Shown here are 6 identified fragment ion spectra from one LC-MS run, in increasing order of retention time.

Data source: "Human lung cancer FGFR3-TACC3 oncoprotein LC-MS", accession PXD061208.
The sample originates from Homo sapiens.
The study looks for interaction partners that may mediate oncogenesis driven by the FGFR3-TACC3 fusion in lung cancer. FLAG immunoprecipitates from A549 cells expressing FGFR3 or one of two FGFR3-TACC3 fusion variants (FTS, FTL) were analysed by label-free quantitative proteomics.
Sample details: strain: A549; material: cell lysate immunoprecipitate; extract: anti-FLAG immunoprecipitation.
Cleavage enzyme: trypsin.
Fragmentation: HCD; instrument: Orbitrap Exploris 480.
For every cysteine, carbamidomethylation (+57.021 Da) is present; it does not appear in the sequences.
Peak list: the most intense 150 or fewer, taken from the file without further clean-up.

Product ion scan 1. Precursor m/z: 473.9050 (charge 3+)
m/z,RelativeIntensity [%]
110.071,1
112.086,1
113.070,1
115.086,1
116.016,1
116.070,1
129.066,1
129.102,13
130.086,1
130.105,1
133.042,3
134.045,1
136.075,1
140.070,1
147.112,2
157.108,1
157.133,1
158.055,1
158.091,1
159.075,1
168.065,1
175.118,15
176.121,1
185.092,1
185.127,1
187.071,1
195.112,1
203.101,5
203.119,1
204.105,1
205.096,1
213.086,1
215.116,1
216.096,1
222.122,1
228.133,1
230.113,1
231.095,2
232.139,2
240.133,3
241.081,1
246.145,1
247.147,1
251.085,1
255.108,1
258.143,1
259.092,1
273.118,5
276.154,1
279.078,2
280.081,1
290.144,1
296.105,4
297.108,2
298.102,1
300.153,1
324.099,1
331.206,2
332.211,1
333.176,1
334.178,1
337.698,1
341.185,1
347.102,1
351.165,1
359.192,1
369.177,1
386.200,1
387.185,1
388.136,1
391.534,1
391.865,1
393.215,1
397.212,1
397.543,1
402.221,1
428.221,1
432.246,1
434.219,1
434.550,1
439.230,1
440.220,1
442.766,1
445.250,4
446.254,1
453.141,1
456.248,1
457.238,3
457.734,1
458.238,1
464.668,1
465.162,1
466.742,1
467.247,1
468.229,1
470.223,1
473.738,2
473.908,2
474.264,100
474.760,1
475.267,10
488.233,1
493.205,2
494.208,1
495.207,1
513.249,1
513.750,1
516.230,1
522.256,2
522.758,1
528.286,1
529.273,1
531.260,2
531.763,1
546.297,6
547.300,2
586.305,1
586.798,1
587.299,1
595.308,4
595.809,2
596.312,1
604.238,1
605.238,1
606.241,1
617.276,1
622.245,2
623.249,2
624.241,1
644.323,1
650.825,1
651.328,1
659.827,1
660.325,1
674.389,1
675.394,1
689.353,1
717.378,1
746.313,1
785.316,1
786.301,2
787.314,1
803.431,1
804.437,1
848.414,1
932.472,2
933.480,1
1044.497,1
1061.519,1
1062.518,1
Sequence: TEKEEEKTNVGR
Match probability: 0.99
Error: -4.9 ppm
Intensity explained: 30%
Observed mass: 1418.693 Da
Marked peaks: 175.118 -> y1; 232.139 -> y2; 331.206 -> y3; 445.250 -> y4; 546.297 -> y5; 674.389 -> y6; 337.698 -> y6²⁺; 803.431 -> y7; 402.221 -> y7²⁺; 932.472 -> y8; 466.742 -> y8²⁺; 1061.519 -> y9; 531.260 -> y9²⁺; 595.308 -> y10²⁺; 659.827 -> y11²⁺; 440.220 -> y11³⁺; 231.095 -> b2; 359.192 -> b3; 488.233 -> b4; 617.276 -> b5; 746.313 -> b6; 157.108 -> y1-H2O; 158.091 -> y1-NH3; 215.116 -> y2-NH3; 428.221 -> y4-NH3; 528.286 -> y5-H2O; 529.273 -> y5-NH3; 393.215 -> y7-H2O²⁺; 1044.497 -> y9-NH3; 522.256 -> y9-H2O²⁺; 586.305 -> y10-H2O²⁺; 586.798 -> y10-NH3²⁺; 650.825 -> y11-H2O²⁺; 213.086 -> b2-H2O; 341.185 -> b3-H2O; 470.223 -> b4-H2O; 203.101 -> a2; 468.229 -> precursor-NH3³⁺; 216.096 -> internal TN; 240.133 -> internal EK-H2O; 241.081 -> internal EE-H2O; 258.143 -> internal EK; 259.092 -> internal EE; 369.177 -> internal EKE-H2O; 387.185 -> internal EKE; 516.230 -> internal EKEE; 112.086 -> immonium R-NH3; 176.121 -> y1 M+1; 204.105 -> a2 M+1; 332.211 -> y3 M+1; 446.254 -> y4 M+1; 467.247 -> y8²⁺ M+1; 522.758 -> y9-H2O²⁺ M+1; 531.763 -> y9²⁺ M+1; 547.300 -> y5 M+1; 587.299 -> y10-NH3²⁺ M+1; 595.809 -> y10²⁺ M+1; 596.312 -> y10²⁺ M+2; 651.328 -> y11-H2O²⁺ M+1; 660.325 -> y11²⁺ M+1; 675.394 -> y6 M+1; 804.437 -> y7 M+1; 933.480 -> y8 M+1; 1062.518 -> y9 M+1
Probable second peptide in the scan: CYECGEK, charge 2, m/z 473.17; its peaks: 147.112 -> y1; 276.154 -> y2; 324.099 -> b2; 333.176 -> y3; 453.141 -> b3; 493.205 -> y4; 622.245 -> y5

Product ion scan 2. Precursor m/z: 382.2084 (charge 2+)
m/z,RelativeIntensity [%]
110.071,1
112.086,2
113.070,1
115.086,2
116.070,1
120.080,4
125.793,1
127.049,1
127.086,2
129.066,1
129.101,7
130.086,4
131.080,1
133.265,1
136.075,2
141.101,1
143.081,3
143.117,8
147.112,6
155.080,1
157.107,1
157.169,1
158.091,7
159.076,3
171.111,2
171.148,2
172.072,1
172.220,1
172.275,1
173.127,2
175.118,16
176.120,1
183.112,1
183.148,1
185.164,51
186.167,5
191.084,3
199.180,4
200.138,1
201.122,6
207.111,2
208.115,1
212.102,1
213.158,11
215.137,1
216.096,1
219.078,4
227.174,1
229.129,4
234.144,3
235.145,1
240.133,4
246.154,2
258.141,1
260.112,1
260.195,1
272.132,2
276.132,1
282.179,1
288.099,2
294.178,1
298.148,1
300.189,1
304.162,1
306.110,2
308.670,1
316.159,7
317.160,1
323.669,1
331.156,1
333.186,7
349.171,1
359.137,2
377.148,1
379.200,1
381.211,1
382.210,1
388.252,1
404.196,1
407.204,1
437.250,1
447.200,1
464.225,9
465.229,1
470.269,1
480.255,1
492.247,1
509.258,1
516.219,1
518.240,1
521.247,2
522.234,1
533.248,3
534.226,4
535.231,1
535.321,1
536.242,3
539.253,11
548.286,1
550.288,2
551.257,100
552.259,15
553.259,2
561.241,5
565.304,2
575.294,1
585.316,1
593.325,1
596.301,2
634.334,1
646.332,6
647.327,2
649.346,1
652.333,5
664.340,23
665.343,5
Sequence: VLSMSAR
Match probability: 0.99
Error: -4.7 ppm
Intensity explained: 70%
Observed mass: 762.402 Da
Marked peaks: 175.118 -> y1; 246.154 -> y2; 333.186 -> y3; 464.225 -> y4; 551.257 -> y5; 276.132 -> y5²⁺; 664.340 -> y6; 213.158 -> b2; 300.189 -> b3; 157.107 -> y1-H2O; 158.091 -> y1-NH3; 229.129 -> y2-NH3; 316.159 -> y3-NH3; 447.200 -> y4-NH3; 533.248 -> y5-H2O; 534.226 -> y5-NH3; 646.332 -> y6-H2O; 323.669 -> y6-H2O²⁺; 282.179 -> b3-H2O; 185.164 -> a2; 382.210 -> precursor²⁺; 131.080 -> internal SA-CO; 159.076 -> internal SA; 173.127 -> internal LS-CO; 183.112 -> internal LS-H2O; 191.084 -> internal SM-CO; 201.122 -> internal LS; 219.078 -> internal SM; 288.099 -> internal SMS-H2O; 306.110 -> internal SMS; 377.148 -> internal SMSA; 112.086 -> immonium R-NH3; 176.120 -> y1 M+1; 186.167 -> a2 M+1; 317.160 -> y3-NH3 M+1; 465.229 -> y4 M+1; 535.231 -> y5-NH3 M+1; 552.259 -> y5 M+1; 553.259 -> y5 M+2; 665.343 -> y6 M+1

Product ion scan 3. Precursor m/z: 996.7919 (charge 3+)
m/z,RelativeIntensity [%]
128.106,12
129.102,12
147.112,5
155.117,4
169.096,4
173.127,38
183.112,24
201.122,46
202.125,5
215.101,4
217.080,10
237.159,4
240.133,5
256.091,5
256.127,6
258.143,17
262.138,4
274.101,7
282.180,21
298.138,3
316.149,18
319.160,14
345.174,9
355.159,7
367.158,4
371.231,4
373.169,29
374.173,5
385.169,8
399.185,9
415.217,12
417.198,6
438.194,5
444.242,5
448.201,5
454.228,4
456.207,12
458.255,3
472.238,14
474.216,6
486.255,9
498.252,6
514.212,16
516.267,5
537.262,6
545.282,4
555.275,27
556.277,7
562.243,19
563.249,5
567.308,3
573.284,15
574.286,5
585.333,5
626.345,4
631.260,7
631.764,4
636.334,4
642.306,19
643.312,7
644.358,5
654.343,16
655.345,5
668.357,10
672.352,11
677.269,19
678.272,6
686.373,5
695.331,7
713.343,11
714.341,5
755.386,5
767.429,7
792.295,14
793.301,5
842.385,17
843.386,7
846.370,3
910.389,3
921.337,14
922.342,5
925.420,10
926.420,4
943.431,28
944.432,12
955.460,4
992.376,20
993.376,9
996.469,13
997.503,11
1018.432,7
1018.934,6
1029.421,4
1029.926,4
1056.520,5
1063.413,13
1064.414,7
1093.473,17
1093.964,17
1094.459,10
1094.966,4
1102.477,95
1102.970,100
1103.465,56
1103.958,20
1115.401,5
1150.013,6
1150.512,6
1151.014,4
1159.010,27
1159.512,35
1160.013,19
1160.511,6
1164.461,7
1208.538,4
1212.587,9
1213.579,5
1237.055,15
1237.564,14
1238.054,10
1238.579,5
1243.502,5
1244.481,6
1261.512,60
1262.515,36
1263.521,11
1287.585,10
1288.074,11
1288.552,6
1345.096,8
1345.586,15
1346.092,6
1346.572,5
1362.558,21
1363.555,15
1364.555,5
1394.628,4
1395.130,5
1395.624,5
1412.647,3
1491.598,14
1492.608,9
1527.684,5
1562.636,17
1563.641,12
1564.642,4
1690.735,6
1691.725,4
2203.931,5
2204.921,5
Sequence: VTVDTGVIPASEEKAETPTAAEDDNEGDK
Match probability: 0.99
Error: -6.4 ppm
Intensity explained: 78%
Observed mass: 2987.354 Da
Marked peaks: 147.112 -> y1; 262.138 -> y2; 319.160 -> y3; 448.201 -> y4; 562.243 -> y5; 677.269 -> y6; 792.295 -> y7; 921.337 -> y8; 992.376 -> y9; 1063.413 -> y10; 1164.461 -> y11; 1261.512 -> y12; 631.260 -> y12²⁺; 1362.558 -> y13; 1491.598 -> y14; 1562.636 -> y15; 1690.735 -> y16; 910.389 -> y17²⁺; 1018.432 -> y19²⁺; 2203.931 -> y21; 1102.477 -> y21²⁺; 1159.010 -> y22²⁺; 1208.538 -> y23²⁺; 1237.055 -> y24²⁺; 1287.585 -> y25²⁺; 1345.096 -> y26²⁺; 1394.628 -> y27²⁺; 201.122 -> b2; 415.217 -> b4; 516.267 -> b5; 573.284 -> b6; 672.352 -> b7; 129.102 -> y1-H2O; 1243.502 -> y12-H2O; 1244.481 -> y12-NH3; 1093.473 -> y21-H2O²⁺; 1150.013 -> y22-H2O²⁺; 183.112 -> b2-H2O; 282.180 -> b3-H2O; 498.252 -> b5-H2O; 555.275 -> b6-H2O; 654.343 -> b7-H2O; 767.429 -> b8-H2O; 173.127 -> a2; 644.358 -> a7; 169.096 -> internal PA; 215.101 -> internal VD; 217.080 -> internal DT; 240.133 -> internal EK-H2O; 256.091 -> internal DTG-H2O; 256.127 -> internal PAS; 258.143 -> internal EK; 274.101 -> internal DTG; 298.138 -> internal TVD-H2O; 316.149 -> internal TVD; 373.169 -> internal VDTG; 385.169 -> internal PASE; 399.185 -> internal AETP; 417.198 -> internal TVDT; 474.216 -> internal SEEK; 514.212 -> internal PASEE; 642.306 -> internal PASEEK; 202.125 -> b2 M+1; 374.173 -> internal VDTG M+1; 556.277 -> b6-H2O M+1; 563.249 -> y5 M+1; 574.286 -> b6 M+1; 631.764 -> y12²⁺ M+1; 643.312 -> internal PASEEK M+1; 655.345 -> b7-H2O M+1; 678.272 -> y6 M+1; 793.301 -> y7 M+1; 922.342 -> y8 M+1; 993.376 -> y9 M+1; 1018.934 -> y19²⁺ M+1; 1064.414 -> y10 M+1; 1102.970 -> y21²⁺ M+1; 1103.465 -> y21²⁺ M+2; 1103.958 -> y21²⁺ M+3; 1150.512 -> y22-H2O²⁺ M+1; 1151.014 -> y22-H2O²⁺ M+2; 1159.512 -> y22²⁺ M+1; 1160.013 -> y22²⁺ M+2; 1160.511 -> y22²⁺ M+3; 1237.564 -> y24²⁺ M+1; 1262.515 -> y12 M+1; 1263.521 -> y12 M+2; 1345.586 -> y26²⁺ M+1; 1346.092 -> y26²⁺ M+2; 1363.555 -> y13 M+1; 1364.555 -> y13 M+2; 1395.130 -> y27²⁺ M+1; 1395.624 -> y27²⁺ M+2; 1492.608 -> y14 M+1; 1563.641 -> y15 M+1; 1564.642 -> y15 M+2; 1691.725 -> y16 M+1; 2204.921 -> y21 M+1

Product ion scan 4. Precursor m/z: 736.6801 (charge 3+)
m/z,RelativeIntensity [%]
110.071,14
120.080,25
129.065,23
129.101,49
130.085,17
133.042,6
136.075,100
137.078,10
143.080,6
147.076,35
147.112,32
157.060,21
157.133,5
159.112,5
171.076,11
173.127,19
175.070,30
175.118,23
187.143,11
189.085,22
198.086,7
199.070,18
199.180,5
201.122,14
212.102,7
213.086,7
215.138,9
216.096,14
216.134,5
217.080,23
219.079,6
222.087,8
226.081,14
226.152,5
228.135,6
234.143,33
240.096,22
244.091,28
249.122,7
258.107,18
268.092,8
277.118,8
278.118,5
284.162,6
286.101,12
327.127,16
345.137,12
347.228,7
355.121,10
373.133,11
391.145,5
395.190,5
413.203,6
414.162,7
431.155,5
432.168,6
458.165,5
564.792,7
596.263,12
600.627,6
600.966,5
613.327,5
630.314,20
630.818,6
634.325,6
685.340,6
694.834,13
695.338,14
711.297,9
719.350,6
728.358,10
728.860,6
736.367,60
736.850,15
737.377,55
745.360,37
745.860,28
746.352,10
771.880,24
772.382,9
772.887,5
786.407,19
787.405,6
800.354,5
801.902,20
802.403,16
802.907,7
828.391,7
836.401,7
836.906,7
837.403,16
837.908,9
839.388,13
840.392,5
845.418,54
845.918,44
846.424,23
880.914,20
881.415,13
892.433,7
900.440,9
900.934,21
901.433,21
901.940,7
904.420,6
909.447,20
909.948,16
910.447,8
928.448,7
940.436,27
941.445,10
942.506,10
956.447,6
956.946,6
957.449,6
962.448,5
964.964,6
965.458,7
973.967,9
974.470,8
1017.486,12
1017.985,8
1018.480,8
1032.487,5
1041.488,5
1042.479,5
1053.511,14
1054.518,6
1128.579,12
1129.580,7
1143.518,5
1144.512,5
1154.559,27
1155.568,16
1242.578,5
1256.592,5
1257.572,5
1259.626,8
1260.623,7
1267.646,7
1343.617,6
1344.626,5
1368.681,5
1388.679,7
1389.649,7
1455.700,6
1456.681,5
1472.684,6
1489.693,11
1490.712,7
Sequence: SSSEQSLTEMWRPNNNLSK
Match probability: 0.99
Error: -4.2 ppm
Intensity explained: 42%
Observed mass: 2207.018 Da
Marked peaks: 147.112 -> y1; 234.143 -> y2; 347.228 -> y3; 786.407 -> y7; 942.506 -> y8; 1128.579 -> y9; 564.792 -> y9²⁺; 1259.626 -> y10; 630.314 -> y10²⁺; 694.834 -> y11²⁺; 745.360 -> y12²⁺; 801.902 -> y13²⁺; 845.418 -> y14²⁺; 909.447 -> y15²⁺; 973.967 -> y16²⁺; 1017.486 -> y17²⁺; 175.070 -> b2; 391.145 -> b4; 129.101 -> y1-H2O; 130.085 -> y1-NH3; 216.134 -> y2-H2O; 1472.684 -> y12-NH3; 900.440 -> y15-H2O²⁺; 900.934 -> y15-NH3²⁺; 964.964 -> y16-H2O²⁺; 157.060 -> b2-H2O; 244.091 -> b3-H2O; 373.133 -> b4-H2O; 147.076 -> a2; 327.127 -> internal SEQ-H2O; 345.137 -> internal SEQ; 432.168 -> internal SSEQ; 630.818 -> y10²⁺ M+1; 695.338 -> y11²⁺ M+1; 745.860 -> y12²⁺ M+1; 787.405 -> y7 M+1; 802.403 -> y13²⁺ M+1; 802.907 -> y13²⁺ M+2; 845.918 -> y14²⁺ M+1; 846.424 -> y14²⁺ M+2; 901.433 -> y15-NH3²⁺ M+1; 901.940 -> y15-NH3²⁺ M+2; 909.948 -> y15²⁺ M+1; 910.447 -> y15²⁺ M+2; 965.458 -> y16-H2O²⁺ M+1; 974.470 -> y16²⁺ M+1; 1017.985 -> y17²⁺ M+1; 1018.480 -> y17²⁺ M+2; 1129.580 -> y9 M+1; 1260.623 -> y10 M+1

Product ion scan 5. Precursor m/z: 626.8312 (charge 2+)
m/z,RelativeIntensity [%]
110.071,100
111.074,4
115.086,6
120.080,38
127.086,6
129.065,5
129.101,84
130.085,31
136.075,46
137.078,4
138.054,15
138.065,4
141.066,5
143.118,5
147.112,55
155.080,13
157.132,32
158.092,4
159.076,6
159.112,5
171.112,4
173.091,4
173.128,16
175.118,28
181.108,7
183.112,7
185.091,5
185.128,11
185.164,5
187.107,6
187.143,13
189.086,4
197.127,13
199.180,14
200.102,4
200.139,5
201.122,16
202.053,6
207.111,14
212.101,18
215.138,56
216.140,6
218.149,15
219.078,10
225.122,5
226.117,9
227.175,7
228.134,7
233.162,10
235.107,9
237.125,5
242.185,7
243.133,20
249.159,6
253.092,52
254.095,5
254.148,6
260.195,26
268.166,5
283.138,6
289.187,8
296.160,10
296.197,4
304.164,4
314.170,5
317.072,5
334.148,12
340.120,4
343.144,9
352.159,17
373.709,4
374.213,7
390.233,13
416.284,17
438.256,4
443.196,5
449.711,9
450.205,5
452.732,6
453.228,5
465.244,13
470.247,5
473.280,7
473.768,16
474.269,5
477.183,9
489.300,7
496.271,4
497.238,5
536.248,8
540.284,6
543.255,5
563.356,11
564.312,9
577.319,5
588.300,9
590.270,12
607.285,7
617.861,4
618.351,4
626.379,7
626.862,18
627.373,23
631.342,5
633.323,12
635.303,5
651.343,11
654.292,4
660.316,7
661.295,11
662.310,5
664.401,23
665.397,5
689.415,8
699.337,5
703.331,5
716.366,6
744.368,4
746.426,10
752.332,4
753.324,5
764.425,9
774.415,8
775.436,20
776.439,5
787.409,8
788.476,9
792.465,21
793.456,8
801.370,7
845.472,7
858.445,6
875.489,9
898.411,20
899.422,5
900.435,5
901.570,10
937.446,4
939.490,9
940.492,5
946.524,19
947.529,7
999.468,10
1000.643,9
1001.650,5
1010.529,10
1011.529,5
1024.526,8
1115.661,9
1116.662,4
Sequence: ELAM[+15.9949]QTFGVLK
Match probability: 0.99
Error: -4.4 ppm
Intensity explained: 29%
Observed mass: 1251.648 Da
Marked peaks: 147.112 -> y1; 260.195 -> y2; 416.284 -> y4; 563.356 -> y5; 664.401 -> y6; 792.465 -> y7; 939.490 -> y8; 470.247 -> y8²⁺; 1010.529 -> y9; 243.133 -> b2; 314.170 -> b3; 129.101 -> y1-H2O; 130.085 -> y1-NH3; 242.185 -> y2-H2O; 775.436 -> y7-NH3; 875.489 -> y8-CH4SO; 225.122 -> b2-H2O; 296.160 -> b3-H2O; 443.196 -> b4-H2O; 215.138 -> a2; 304.164 -> internal FGV; 120.080 -> immonium F; 216.140 -> a2 M+1; 776.439 -> y7-NH3 M+1; 940.492 -> y8 M+1; 1011.529 -> y9 M+1
Probable second peptide in the scan: HDVIVSIVTAAK, charge 2, m/z 626.86; its peaks: 218.149 -> y2; 253.092 -> b2; 289.187 -> y3; 352.159 -> b3; 390.233 -> y4; 465.244 -> b4; 489.300 -> y5; 564.312 -> b5; 651.343 -> b6; 689.415 -> y7; 764.425 -> b7; 901.570 -> y9; 1115.661 -> y11

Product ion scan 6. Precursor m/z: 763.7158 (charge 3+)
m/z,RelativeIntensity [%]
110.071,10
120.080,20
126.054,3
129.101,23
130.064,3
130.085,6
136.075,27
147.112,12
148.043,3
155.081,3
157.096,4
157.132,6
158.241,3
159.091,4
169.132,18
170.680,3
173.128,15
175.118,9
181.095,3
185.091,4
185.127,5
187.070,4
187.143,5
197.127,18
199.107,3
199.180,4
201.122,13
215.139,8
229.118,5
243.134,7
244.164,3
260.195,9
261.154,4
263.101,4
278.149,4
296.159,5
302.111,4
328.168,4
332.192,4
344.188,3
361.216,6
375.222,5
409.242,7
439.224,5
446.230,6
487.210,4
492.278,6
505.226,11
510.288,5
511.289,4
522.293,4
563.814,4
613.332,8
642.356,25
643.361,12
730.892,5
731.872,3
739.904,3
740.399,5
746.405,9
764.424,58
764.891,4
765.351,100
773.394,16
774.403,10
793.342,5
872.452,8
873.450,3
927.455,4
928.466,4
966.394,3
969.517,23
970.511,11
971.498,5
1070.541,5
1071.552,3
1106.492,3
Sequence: EGSYSSLSPPTLTPVMPVNAGGK
Match probability: 0.99
Error: -4.5 ppm
Intensity explained: 34%
Observed mass: 2288.126 Da
Marked peaks: 147.112 -> y1; 261.154 -> y3; 332.192 -> y4; 446.230 -> y5; 642.356 -> y7; 773.394 -> y8; 872.452 -> y9; 969.517 -> y10; 739.904 -> y15²⁺; 187.070 -> b2; 1106.492 -> b11; 129.101 -> y1-H2O; 130.085 -> y1-NH3; 730.892 -> y15-H2O²⁺; 793.342 -> b8-H2O; 278.149 -> internal PPT-H2O; 296.159 -> internal PPT; 328.168 -> internal PVM; 409.242 -> internal PPTL; 439.224 -> internal PVNAG; 510.288 -> internal PPTLT; 136.075 -> immonium Y; 643.361 -> y7 M+1; 774.403 -> y8 M+1; 873.450 -> y9 M+1; 970.511 -> y10 M+1